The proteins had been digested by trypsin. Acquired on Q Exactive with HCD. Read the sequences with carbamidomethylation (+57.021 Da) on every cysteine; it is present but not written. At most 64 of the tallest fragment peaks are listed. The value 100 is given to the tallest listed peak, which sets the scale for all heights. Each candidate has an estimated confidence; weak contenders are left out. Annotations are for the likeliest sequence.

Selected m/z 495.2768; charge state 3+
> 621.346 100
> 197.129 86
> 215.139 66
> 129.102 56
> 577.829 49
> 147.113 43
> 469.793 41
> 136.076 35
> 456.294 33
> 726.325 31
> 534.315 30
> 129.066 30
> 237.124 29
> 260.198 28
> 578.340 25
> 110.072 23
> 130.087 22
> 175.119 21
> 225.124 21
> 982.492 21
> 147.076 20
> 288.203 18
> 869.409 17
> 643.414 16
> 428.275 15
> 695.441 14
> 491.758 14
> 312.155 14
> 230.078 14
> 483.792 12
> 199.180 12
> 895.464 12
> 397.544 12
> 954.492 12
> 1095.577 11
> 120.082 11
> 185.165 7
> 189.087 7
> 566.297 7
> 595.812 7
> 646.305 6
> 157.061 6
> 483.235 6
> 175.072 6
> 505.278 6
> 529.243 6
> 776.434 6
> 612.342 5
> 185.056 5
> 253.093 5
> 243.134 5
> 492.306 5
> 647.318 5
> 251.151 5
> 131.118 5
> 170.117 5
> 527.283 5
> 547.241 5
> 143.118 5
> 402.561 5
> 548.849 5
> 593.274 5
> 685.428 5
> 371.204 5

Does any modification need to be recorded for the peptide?
No, nothing to report.

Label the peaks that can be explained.
129.10  y1-H2O
130.09  y1-NH3
147.11  y1
215.14  a2
225.12  b2-H2O
243.13  b2
260.20  y2
312.16  b3-H2O
469.79  y8++
483.24  b9-H2O++
534.32  y9++
577.83  y10++
612.34  y11-H2O++
621.35  y11++
695.44  y6

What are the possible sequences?
EISSESRPPQILK - 99%

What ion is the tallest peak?
What appears at m/z 621.346 is y11++, namely the last 11 residues (SSESRPPQILK), charge 2+.